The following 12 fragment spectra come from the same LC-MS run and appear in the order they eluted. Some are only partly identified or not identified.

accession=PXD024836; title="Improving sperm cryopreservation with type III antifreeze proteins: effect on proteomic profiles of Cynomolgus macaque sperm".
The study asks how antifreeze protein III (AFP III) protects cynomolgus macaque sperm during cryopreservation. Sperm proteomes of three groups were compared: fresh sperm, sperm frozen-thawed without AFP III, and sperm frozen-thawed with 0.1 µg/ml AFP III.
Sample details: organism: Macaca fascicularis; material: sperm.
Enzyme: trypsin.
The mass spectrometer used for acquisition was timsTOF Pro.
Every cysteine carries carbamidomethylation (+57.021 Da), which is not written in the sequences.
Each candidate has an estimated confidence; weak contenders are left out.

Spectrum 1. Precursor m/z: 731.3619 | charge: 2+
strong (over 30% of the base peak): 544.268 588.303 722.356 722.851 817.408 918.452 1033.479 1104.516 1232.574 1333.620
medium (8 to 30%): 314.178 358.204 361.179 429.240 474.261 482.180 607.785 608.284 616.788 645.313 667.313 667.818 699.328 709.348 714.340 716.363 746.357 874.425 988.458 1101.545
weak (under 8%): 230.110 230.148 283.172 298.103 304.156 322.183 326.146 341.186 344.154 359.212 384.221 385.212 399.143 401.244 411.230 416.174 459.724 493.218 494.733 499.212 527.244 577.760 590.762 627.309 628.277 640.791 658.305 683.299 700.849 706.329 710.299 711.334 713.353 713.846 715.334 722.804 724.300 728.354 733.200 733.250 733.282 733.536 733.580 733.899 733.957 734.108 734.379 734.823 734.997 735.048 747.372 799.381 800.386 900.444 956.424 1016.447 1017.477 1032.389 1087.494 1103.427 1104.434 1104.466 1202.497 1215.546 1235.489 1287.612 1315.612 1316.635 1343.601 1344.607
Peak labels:
* 304.16 = y_2 +ER
* 361.18 = y_3 +G
* 474.26 = y_4 +L
* 588.30 = y_5 +N
* 716.36 = y_6 +Q
* 817.41 = y_7 +T
* 918.45 = y_8 +T
* 1033.48 = y_9 +D
* 1104.52 = y_10 +A
* 1232.57 = y_11 +Q
* 616.79 = y_11(2+)
* 1333.62 = y_12 +T
* 667.31 = y_12(2+)
* 230.15 = b_2 +KT
* 358.20 = b_3 +Q
* 429.24 = b_4 +A
* 544.27 = b_5 +D
* 645.31 = b_6 +T
* 746.36 = b_7 +T
* 874.43 = b_8 +Q
* 988.46 = b_9 +N
* 494.73 = b_9(2+)
* 1101.55 = b_10 +L
* 1287.61 = b_12 +GE
* 344.15 = y_3-NH3
* 699.33 = y_6-NH3
* 800.39 = y_7-NH3
* 900.44 = y_8-H2O
* 1016.45 = y_9-NH3
* 1087.49 = y_10-NH3
* 1215.55 = y_11-NH3
* 607.79 = y_11-H2O(2+)
* 1315.61 = y_12-H2O
* 658.31 = y_12-H2O(2+)
* 411.23 = b_4-H2O
* 527.24 = b_5-NH3
* 627.31 = b_6-H2O
* 728.35 = b_7-H2O
* 401.24 = a_4
* 722.36 = p-H2O(2+)
* 722.85 = p-NH3(2+)
* 230.11 = internal TQ
* 416.17 = internal TQAD
* 608.28 = y_11-H2O(2+)+i
* 667.82 = y_12(2+)+i
Best match: KTQADTTQNLGER, firm, 99%
Intensity explained: 79%; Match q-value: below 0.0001

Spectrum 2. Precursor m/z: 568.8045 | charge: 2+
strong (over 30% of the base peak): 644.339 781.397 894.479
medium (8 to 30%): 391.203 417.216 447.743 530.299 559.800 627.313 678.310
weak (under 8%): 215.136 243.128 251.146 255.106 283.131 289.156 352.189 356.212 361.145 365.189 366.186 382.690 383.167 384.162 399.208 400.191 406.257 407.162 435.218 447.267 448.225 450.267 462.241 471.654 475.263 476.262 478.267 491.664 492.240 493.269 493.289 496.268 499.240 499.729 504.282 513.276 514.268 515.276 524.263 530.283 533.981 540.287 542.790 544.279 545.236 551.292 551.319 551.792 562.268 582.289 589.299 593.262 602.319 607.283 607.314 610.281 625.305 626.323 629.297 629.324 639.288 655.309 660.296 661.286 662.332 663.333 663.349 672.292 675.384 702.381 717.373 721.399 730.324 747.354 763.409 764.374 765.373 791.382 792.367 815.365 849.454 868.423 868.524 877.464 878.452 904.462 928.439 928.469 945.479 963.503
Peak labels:
* 289.16 = y_2 +NR
* 417.22 = y_3 +Q
* 530.30 = y_4 +L
* 644.34 = y_5 +N
* 781.40 = y_6 +H
* 391.20 = y_6(2+)
* 894.48 = y_7 +L
* 447.74 = y_7(2+)
* 504.28 = y_8(2+) +I
* 243.13 = b_2 +EI
* 356.21 = b_3 +L
* 493.27 = b_4 +H
* 607.31 = b_5 +N
* 399.21 = y_3-H2O
* 400.19 = y_3-NH3
* 513.28 = y_4-NH3
* 627.31 = y_5-NH3
* 764.37 = y_6-NH3
* 382.69 = y_6-NH3(2+)
* 877.46 = y_7-NH3
* 475.26 = b_4-H2O
* 589.30 = b_5-H2O
* 702.38 = b_6-H2O
* 352.19 = b_6-NH3(2+)
* 945.48 = b_8-NH3
* 215.14 = a_2
* 559.80 = p-H2O(2+)
* 251.15 = internal LH
* 365.19 = internal LHN
Best match: EILHNLQNR, firm, 99%
Intensity explained: 71%; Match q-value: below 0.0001

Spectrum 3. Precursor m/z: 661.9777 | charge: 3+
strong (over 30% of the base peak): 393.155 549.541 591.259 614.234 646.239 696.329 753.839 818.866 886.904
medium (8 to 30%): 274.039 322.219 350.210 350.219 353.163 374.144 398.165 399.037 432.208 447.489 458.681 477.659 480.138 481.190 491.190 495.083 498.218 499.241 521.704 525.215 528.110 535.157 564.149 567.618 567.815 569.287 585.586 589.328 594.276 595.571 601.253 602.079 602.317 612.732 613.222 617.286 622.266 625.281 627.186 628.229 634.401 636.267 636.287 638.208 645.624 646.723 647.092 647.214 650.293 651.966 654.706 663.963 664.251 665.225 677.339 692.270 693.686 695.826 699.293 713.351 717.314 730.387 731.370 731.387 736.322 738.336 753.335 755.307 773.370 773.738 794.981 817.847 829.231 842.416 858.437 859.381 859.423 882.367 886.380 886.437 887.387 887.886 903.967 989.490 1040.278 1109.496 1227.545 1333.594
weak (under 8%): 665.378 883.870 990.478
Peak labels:
* 602.32 = y_5
* 730.39 = y_6 +Q
* 858.44 = y_7 +Q
* 989.49 = y_8 +M
* 695.83 = y_11(2+) +TYH
* 753.34 = y_12(2+) +D
* 817.85 = y_13(2+) +E
* 886.38 = y_14(2+) +H
* 591.26 = y_14(3+)
* 350.22 = b_3 +LVH
* 594.28 = b_5 +ED
* 713.35 = y_6-NH3
* 1109.50 = y_9-NH3
* 636.29 = y_10-H2O(2+)
* 322.22 = a_3
* 696.33 = y_11(2+)+i
Best match: LVHEDTYHMQQGLQER, good, 90%
Intensity explained: 20%; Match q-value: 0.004

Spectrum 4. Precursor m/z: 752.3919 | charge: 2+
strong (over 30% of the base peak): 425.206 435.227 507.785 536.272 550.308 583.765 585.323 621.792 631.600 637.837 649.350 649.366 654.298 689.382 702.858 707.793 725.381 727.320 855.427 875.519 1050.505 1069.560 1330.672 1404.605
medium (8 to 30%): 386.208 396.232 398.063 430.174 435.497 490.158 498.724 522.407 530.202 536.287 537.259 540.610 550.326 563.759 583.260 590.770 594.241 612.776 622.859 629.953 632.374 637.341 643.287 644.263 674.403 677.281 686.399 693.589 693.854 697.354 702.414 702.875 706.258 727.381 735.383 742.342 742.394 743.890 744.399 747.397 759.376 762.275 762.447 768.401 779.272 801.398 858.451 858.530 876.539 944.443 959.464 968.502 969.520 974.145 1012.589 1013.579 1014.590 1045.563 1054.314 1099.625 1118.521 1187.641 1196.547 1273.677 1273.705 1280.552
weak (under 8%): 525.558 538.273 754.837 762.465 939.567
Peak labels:
* 435.23 = y_3 +PYR
* 536.29 = y_4 +T
* 649.37 = y_5 +L
* 762.45 = y_6 +L
* 875.52 = y_7 +L
* 1012.59 = y_8 +H
* 1099.63 = y_9 +S
* 550.31 = y_9(2+)
* 1273.68 = y_11 +SS
* 637.34 = y_11(2+)
* 702.88 = y_12(2+) +M
* 742.34 = b_7
* 855.43 = b_8 +L
* 968.50 = b_9 +L
* 1069.56 = b_10 +T
* 585.32 = y_10-NH3(2+)
* 693.85 = y_12-H2O(2+)
* 743.89 = p-NH3(2+)
Best match: VMSSSHLLLTPYR, firm, 99%
Intensity explained: 26%; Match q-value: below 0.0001

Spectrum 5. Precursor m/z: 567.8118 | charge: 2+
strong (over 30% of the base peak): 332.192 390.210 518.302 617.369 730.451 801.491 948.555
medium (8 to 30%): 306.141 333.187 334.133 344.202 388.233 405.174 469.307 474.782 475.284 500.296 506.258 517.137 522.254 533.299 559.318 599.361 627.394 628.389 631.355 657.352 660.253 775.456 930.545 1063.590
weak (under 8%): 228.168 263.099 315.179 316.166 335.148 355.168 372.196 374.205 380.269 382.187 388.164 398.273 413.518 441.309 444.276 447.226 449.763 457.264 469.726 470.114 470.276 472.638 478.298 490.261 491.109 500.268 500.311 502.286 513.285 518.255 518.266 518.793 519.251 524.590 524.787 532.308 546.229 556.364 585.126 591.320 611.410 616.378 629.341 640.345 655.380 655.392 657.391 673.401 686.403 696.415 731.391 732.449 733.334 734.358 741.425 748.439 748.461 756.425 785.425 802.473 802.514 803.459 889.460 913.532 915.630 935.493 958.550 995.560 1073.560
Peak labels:
* 333.19 = y_2 +WK
* 390.21 = y_3 +G
* 518.30 = y_4 +K
* 617.37 = y_5 +V
* 730.45 = y_6 +L
* 801.49 = y_7 +A
* 948.56 = y_8 +F
* 474.78 = y_8(2+)
* 1063.59 = y_9 +D
* 334.13 = b_3 +ADF
* 405.17 = b_4 +A
* 518.27 = b_5 +L
* 315.18 = y_2-H2O
* 316.17 = y_2-NH3
* 372.20 = y_3-H2O
* 500.30 = y_4-H2O
* 785.43 = b_8-NH3
* 306.14 = a_3
* 490.26 = a_5
* 228.17 = internal VK
* 263.10 = internal DF
* 332.19 = internal FAL
* 398.27 = internal LVKG
Best match: ADFALVKGWK, firm, 99%
Intensity explained: 51%; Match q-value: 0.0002

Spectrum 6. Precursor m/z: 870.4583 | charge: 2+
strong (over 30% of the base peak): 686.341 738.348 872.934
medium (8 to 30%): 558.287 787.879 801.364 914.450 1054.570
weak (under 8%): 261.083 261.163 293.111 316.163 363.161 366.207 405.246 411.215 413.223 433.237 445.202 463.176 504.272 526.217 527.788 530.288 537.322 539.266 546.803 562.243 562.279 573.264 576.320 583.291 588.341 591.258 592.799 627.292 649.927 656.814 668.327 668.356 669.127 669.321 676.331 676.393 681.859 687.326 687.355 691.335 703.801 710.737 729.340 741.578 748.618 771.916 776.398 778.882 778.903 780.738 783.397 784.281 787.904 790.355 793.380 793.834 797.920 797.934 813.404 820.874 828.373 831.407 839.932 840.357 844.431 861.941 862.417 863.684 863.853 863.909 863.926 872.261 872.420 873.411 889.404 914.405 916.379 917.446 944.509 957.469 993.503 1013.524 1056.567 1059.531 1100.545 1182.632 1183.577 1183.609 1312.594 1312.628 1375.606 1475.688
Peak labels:
* 1054.57 = y_10
* 527.79 = y_10(2+)
* 1182.63 = y_11 +Q
* 316.16 = b_3 +FPA
* 445.20 = b_4 +E
* 558.29 = b_5 +I
* 686.34 = b_6 +Q
* 783.40 = b_7 +P
* 669.32 = b_6-NH3
* 861.94 = p-NH3(2+)
Best match: FPAEIQPPLVEEATAK, good, 90%
Intensity explained: 19%; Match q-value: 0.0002

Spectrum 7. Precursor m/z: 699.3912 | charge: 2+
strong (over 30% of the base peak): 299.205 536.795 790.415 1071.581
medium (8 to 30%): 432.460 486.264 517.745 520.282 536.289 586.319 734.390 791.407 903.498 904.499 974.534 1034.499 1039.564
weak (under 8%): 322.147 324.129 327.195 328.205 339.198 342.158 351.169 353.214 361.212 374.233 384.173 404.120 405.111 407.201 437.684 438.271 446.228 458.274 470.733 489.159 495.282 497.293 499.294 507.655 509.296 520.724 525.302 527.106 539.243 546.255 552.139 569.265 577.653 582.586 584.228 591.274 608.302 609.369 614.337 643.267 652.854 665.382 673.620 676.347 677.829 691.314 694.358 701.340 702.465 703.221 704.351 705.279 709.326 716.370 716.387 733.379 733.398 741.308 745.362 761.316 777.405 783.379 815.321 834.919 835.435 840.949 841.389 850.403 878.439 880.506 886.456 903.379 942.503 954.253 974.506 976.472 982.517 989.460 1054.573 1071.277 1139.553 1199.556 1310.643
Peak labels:
* 499.29 = y_4
* 586.32 = y_5 +S
* 733.40 = y_6 +F
* 790.42 = y_7 +G
* 903.50 = y_8 +L
* 974.53 = y_9 +A
* 1071.58 = y_10 +P
* 536.29 = y_10(2+)
* 614.34 = y_12(2+) +GV
* 327.20 = b_4
* 495.28 = b_6 +PA
* 665.38 = b_8 +LG
* 716.37 = y_6-NH3
* 886.46 = y_8-NH3
* 1054.57 = y_10-NH3
* 299.21 = a_4
* 339.20 = internal PALG
* 353.21 = internal VGVP
* 486.26 = internal PALGF
* 904.50 = y_8+i
Best match: AVGVPALGFSPLNR, firm, 99%
Intensity explained: 39%; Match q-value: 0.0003

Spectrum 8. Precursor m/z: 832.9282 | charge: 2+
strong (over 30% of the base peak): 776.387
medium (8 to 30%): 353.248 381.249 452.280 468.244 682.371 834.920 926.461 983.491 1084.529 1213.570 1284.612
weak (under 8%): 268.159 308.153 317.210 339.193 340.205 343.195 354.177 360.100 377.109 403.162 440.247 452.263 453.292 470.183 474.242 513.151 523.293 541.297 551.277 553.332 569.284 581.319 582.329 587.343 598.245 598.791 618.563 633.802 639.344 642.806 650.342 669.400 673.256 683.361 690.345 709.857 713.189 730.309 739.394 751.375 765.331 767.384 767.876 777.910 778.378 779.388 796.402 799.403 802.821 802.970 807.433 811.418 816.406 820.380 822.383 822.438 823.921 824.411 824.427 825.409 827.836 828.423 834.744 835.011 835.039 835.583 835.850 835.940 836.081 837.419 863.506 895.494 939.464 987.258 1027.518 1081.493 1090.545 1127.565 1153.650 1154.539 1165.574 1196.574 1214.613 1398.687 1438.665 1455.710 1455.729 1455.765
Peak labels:
* 639.34 = y_5
* 825.41 = y_6 +W
* 926.46 = y_7 +T
* 983.49 = y_8 +G
* 1084.53 = y_9 +T
* 1213.57 = y_10 +E
* 1284.61 = y_11 +A
* 642.81 = y_11(2+)
* 776.39 = y_14(2+) +PGI
* 268.16 = b_3 +IPG
* 381.25 = b_4 +I
* 452.28 = b_5 +A
* 581.32 = b_6 +E
* 682.37 = b_7 +T
* 739.39 = b_8 +G
* 1127.57 = b_11 +TWT
* 1196.57 = y_10-NH3
* 598.79 = y_10-NH3(2+)
* 633.80 = y_11-H2O(2+)
* 690.35 = y_12-H2O(2+)
* 767.38 = y_14-H2O(2+)
* 767.88 = y_14-NH3(2+)
* 822.44 = b_9-H2O
* 553.33 = a_6
* 823.92 = p-H2O(2+)
* 824.43 = p-NH3(2+)
* 468.24 = internal PGIAE
* 569.28 = internal PGIAET
Best match: IPGIAETGTWTYSLR, firm, 99%
Intensity explained: 52%; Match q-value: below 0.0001

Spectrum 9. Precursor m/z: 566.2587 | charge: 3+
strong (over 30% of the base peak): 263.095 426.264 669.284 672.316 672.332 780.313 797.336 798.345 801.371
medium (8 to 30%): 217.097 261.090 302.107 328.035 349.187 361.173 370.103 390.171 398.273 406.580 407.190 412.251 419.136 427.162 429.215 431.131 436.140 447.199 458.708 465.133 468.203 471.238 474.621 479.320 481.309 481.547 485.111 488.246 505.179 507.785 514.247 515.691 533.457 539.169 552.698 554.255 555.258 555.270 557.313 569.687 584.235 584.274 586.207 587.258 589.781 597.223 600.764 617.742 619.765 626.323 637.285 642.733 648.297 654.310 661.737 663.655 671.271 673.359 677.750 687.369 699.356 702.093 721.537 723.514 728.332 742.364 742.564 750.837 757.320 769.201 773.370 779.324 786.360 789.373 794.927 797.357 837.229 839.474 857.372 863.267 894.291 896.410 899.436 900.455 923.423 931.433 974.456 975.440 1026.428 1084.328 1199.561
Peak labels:
* 407.19 = y_3 +MEK
* 554.26 = y_4 +F
* 669.28 = y_5 +D
* 797.36 = y_6 +Q
* 896.41 = y_7 +V
* 426.26 = b_4
* 557.31 = b_5 +M
* 672.33 = b_6 +D
* 801.37 = b_7 +E
* 900.46 = b_8 +V
* 390.17 = y_3-NH3
* 779.32 = y_6-H2O
* 780.31 = y_6-NH3
* 654.31 = b_6-H2O
* 637.29 = b_11-NH3(2+)
* 398.27 = a_4
* 429.22 = internal PSIM
Best match: KPSIMDEVQDFMEK, good, 90%
Intensity explained: 29%; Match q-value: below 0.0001

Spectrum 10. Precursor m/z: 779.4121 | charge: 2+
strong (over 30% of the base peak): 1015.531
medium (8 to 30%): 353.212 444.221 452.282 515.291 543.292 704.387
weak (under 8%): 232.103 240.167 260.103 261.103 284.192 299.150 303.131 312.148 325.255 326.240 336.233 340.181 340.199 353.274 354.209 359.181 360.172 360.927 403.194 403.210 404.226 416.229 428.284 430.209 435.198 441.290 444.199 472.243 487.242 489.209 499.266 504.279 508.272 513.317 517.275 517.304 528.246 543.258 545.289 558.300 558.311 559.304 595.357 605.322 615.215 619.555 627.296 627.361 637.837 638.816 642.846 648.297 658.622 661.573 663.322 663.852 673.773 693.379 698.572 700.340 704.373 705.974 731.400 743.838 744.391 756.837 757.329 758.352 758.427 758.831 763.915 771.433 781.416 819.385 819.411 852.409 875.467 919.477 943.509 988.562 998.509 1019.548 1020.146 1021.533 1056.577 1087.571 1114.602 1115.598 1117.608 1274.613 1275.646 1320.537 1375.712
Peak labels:
* 504.28 = y_4
* 605.32 = y_5 +T
* 704.39 = y_6 +V
* 819.41 = y_7 +D
* 1015.53 = y_9 +PV
* 508.27 = y_9(2+)
* 1114.60 = y_10 +V
* 1274.61 = y_11 +C
* 284.19 = b_3 +ALV
* 444.22 = b_4 +C
* 543.29 = b_5 +V
* 487.24 = y_4-NH3
* 998.51 = y_9-NH3
* 499.27 = y_9-H2O(2+)
* 416.23 = a_4
* 260.10 = internal VC
* 627.30 = internal PVDVTD
* 1115.60 = y_10+i
Best match: ALVCVPVDVTDTLR, firm, 99%
Intensity explained: 48%; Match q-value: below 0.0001

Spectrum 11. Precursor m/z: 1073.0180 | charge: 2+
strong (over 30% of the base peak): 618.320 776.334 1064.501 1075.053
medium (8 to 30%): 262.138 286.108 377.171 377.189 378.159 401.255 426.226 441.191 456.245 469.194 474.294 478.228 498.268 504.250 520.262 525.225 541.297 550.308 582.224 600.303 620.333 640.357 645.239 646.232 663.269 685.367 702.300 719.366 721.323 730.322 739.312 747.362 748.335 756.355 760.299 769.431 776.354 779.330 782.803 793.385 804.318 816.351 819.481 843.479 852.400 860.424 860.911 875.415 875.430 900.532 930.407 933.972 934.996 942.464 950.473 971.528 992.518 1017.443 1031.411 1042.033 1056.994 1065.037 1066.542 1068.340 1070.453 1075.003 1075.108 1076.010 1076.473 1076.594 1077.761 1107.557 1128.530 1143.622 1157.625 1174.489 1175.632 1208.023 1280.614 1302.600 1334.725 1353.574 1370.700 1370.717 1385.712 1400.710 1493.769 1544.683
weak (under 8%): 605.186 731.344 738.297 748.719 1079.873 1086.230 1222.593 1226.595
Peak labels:
* 262.14 = y_2 +DK
* 474.29 = y_4 +LV
* 843.48 = y_7 +LQQ
* 971.53 = y_8 +Q
* 1157.63 = y_9 +W
* 685.37 = y_11(2+) +PD
* 933.97 = y_16(2+)
* 663.27 = b_6
* 776.33 = b_7 +L
* 1174.49 = b_10 +PDW
* 875.43 = y_15-H2O(2+)
* 645.24 = b_6-H2O
* 646.23 = b_6-NH3
* 1064.50 = p-NH3(2+)
* 456.25 = internal QLVD
Best match: MM[Oxidation]VGNNLPDWQLQQLVDK, tentative, 55%; or M[Oxidation]MVGNNLPDWQLQQLVDK, speculative, 35%
The fragments leave the site open.

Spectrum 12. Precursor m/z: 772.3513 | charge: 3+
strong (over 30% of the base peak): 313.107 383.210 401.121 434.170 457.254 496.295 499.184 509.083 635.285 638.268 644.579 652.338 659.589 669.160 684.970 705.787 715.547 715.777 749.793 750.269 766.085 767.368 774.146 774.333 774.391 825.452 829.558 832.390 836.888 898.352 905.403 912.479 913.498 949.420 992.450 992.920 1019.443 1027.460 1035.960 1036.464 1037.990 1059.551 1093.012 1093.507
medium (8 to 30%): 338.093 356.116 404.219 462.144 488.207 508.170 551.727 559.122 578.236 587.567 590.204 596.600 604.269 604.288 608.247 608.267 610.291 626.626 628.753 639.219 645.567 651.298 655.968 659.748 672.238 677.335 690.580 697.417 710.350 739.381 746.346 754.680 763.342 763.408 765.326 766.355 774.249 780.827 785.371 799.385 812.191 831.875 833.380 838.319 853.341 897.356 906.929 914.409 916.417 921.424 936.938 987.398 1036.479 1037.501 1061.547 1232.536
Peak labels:
* 383.21 = y_3 +AHR
* 496.30 = y_4 +L
* 825.45 = y_7 +ESI
* 912.48 = y_8 +S
* 1059.55 = y_9 +F
* 652.34 = y_11(2+) +PF
* 767.37 = y_13(2+) +DD
* 831.88 = y_14(2+) +E
* 992.45 = y_17(2+) +SSF
* 1035.96 = y_18(2+) +S
* 897.36 = b_8
* 404.22 = y_7-H2O(2+)
* 1027.46 = y_18-NH3(2+)
* 488.21 = b_5-H2O
* 635.29 = b_6-H2O
* 766.36 = p-H2O(3+)
* 608.27 = internal PFFSE
* 1036.46 = y_18(2+)+i
Best match: MLSSSFEDDPFFSESILAHR, firm, 99%
Intensity explained: 25%; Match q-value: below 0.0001